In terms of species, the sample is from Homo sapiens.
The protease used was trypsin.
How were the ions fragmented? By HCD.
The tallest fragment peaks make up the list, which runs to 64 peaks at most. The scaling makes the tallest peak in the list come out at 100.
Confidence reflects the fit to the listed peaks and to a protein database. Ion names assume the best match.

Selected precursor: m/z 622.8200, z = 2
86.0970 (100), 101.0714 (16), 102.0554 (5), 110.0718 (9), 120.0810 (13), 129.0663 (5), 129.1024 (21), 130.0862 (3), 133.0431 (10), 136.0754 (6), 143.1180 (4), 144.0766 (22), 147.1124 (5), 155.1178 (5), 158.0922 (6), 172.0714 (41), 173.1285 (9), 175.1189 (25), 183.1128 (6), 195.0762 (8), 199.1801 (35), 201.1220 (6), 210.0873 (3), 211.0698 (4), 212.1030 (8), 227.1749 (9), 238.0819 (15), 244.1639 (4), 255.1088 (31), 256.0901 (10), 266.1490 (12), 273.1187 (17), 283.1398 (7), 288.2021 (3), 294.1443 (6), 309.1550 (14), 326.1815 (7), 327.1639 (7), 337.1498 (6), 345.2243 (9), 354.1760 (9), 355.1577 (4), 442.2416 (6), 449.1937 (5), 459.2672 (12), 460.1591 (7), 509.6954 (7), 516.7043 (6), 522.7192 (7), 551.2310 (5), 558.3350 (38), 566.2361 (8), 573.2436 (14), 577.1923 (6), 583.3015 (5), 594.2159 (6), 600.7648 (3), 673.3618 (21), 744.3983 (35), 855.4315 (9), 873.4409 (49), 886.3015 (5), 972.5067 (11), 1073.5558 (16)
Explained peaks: immonium L/I 86.0970 | y8 873.4409 | b1 172.0714 | y5 558.3350 | y7 744.3983 | b2-H2O 255.1088 | y1 175.1189 | a1 144.0766 | y6 673.3618 | b2 273.1187 | immonium Q 101.0714 | y10 1073.5558 | y4 459.2672 | y9 972.5067 | b2-NH3 256.0901 | int(TV-CO) 173.1285 | b3-H2O 354.1760 | y8-H2O 855.4315 | y3 345.2243 | int(TV) 201.1220 | int(TV-H2O) 183.1128 | y4-NH3 442.2416 | y1-NH3 158.0922 | immonium E 102.0554 | b3-NH3 355.1577 | y2 288.2021
Likeliest peptide: [Carbamyl]-QTVEADVNGLR
Assignment confidence: strong
Alternative assignments: none in contention
Mods: carbamylation on the N-terminus
Chemical formula: C50H85N17O20
Monoisotopic mass: 1243.6157 Da
Share of listed intensity explained: 62%
Bonds covered: 10 of 10
Residues the ladder does not order: none